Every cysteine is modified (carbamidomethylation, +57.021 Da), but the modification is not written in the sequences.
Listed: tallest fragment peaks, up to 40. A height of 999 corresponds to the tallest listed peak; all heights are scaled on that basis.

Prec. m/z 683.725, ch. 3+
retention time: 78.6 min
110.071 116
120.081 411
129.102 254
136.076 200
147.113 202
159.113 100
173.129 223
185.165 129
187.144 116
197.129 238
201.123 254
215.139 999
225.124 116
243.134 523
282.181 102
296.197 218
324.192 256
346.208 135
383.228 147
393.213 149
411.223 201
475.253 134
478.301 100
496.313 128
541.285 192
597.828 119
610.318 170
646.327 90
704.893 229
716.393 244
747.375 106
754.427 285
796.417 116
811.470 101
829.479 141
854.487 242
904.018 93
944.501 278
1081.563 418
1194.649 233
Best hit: ELVSIVTILHDIGAIEAQK (99%)
Chemical formula: C92H157N23O29
Calculated mass: 2048.1518 Da
Explained intensity: 70%
Bond coverage: 12 of 18
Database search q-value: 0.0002
Measured neutral mass: 2048.153 Da
Stretches of unproven order: E1-L2, S4-I5, T7-I8, G13-I15, A17-Q18
Fragment assignments:
110.071 116 immonium H
120.081 411 ?
129.102 254 y_1-H2O
136.076 200 ?
147.113 202 y_1
159.113 100 ?
173.129 223 int(SI-CO)
185.165 129 ?
187.144 116 ?
197.129 238 ?
201.123 254 int(SI)
215.139 999 a_2
225.124 116 b_2-H2O
243.134 523 b_2
282.181 102 ?
296.197 218 ?
324.192 256 b_3-H2O
346.208 135 y_3
383.228 147 ?
393.213 149 ?
411.223 201 b_4-H2O
475.253 134 y_4
478.301 100 ?
496.313 128 ?
541.285 192 y_10^2
597.828 119 y_11^2
610.318 170 ?
646.327 90 ?
704.893 229 y_13^2
716.393 244 y_7
747.375 106 ?
754.427 285 y_14^2
796.417 116 ?
811.470 101 y_8-H2O
829.479 141 y_8
854.487 242 y_16^2
904.018 93 y_17^2
944.501 278 y_9
1081.563 418 y_10
1194.649 233 y_11

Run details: The peptides result from digestion with trypsin. Mass spectrometer Orbitrap Exploris 480, fragmentation HCD.